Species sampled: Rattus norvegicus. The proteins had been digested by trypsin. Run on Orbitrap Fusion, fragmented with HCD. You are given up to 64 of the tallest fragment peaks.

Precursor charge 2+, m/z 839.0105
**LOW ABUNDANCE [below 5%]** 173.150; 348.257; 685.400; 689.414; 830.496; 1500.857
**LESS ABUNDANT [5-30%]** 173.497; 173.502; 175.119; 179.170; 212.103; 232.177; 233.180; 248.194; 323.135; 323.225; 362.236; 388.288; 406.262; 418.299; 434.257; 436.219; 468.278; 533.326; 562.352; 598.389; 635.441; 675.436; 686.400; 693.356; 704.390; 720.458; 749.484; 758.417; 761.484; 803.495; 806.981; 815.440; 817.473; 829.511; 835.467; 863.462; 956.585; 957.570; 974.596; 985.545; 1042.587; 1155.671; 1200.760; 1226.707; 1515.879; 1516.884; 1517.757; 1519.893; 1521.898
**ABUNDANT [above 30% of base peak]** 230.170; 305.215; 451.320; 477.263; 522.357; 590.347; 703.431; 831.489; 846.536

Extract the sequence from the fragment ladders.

For precursor m/z 839.0105 and charge 2+: neutral mass 1676.006 Da.

Reading from the C-terminal end, the y series starts at water plus a proton (19.018):
y1 451.320: +432.302 = K(+304.21)
y2 522.357: +71.037 = A
y3 635.441: +113.084 = L/I
y4 749.484: +114.043 = N
y5 846.536: +97.052 = P
y6 974.596: +128.060 = Q
y8 1200.760: +226.164 = maybe L/I + L/I
Gap from the last y ion to MH+: 476.25 = a gap (could be D + G, after taking off the terminal +304.21, in either order)

Reading from the N-terminal end, the b series starts at a proton (1.007):
b1 362.236: +361.229 = G with the terminal +304.21
b2 477.263: +115.027 = D
b3 590.347: +113.084 = L/I
b4 703.431: +113.084 = L/I
b5 831.489: +128.058 = Q
b7 1042.587: +211.098 = a gap (could be N + P, in either order)
b8 1155.671: +113.084 = L/I
b9 1226.707: +71.036 = A
Delta (MH+ - H2O - last b): 432.30 = K(+304.21)

So the match is (tmtpro)-GDLIQPNLAK(tmtpro), and its mass works out to 1676.012 Da. Telling L from I takes more than these masses.

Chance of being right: 0.99
Interpreted peaks:
* 212.103 = internal-PN
* 305.215 = cleaved tag
* 362.236 = b1
* 451.320 = y1
* 477.263 = b2
* 522.357 = y2
* 562.352 = a3
* 590.347 = b3
* 635.441 = y3
* 675.436 = a4
* 703.431 = b4
* 749.484 = y4
* 803.495 = a5
* 829.511 = y5-NH3
* 830.496 = prec-NH3++
* 831.489 = b5
* 846.536 = y5
* 957.570 = y6-NH3
* 974.596 = y6
* 1042.587 = b7
* 1155.671 = b8
* 1200.760 = y8
* 1226.707 = b9